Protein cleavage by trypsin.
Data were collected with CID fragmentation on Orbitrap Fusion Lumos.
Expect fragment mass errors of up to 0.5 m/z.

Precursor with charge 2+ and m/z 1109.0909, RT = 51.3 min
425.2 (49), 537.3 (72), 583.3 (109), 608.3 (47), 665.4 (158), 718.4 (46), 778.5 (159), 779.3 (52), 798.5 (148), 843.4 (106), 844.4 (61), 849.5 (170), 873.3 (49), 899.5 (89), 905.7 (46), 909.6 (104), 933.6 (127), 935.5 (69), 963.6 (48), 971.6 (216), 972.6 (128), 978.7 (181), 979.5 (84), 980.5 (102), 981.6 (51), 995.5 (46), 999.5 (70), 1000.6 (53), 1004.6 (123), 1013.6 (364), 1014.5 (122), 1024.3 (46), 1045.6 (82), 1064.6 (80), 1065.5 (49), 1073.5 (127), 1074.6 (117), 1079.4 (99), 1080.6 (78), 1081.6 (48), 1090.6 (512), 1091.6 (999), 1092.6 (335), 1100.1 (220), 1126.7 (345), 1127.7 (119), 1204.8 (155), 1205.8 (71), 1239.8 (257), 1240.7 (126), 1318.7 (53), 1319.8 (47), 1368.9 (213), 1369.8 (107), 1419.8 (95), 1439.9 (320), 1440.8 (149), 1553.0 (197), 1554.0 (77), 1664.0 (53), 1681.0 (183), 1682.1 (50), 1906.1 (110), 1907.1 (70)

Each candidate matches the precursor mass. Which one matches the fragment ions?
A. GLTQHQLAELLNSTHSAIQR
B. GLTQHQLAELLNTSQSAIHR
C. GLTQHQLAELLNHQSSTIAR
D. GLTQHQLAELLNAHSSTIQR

B fits best. The b and y ions that match come to 19 for A, 24 for B, 19 for C and 19 for D.

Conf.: 0.99
Peaks accounted for: y3+ at 425.2 | b5+ at 537.3 | y5+ at 583.3 | b6+ at 665.4 | b7+ at 778.5 | b7+ iso1 at 779.3 | y7+ at 798.5 | b8+ at 849.5 | y8+ at 899.5 | y16++ at 909.6 | b9+ at 978.7 | b9+ iso1 at 979.5 | y9-H2O+ at 995.5 | y9+ at 1013.6 | y9+ iso1 at 1014.5 | y18++ at 1024.3 | b10+ at 1091.6 | b10+ iso1 at 1092.6 | parent-H2O++ at 1100.1 | y10+ at 1126.7 | y10+ iso1 at 1127.7 | b11+ at 1204.8 | b11+ iso1 at 1205.8 | y11+ at 1239.8 | y11+ iso1 at 1240.7 | b12+ at 1318.7 | b12+ iso1 at 1319.8 | y12+ at 1368.9 | y12+ iso1 at 1369.8 | b13+ at 1419.8 | y13+ at 1439.9 | y13+ iso1 at 1440.8 | y14+ at 1553.0 | y14+ iso1 at 1554.0 | y15-NH3+ at 1664.0 | y15+ at 1681.0 | y15+ iso1 at 1682.1 | b18+ at 1906.1 | b18+ iso1 at 1907.1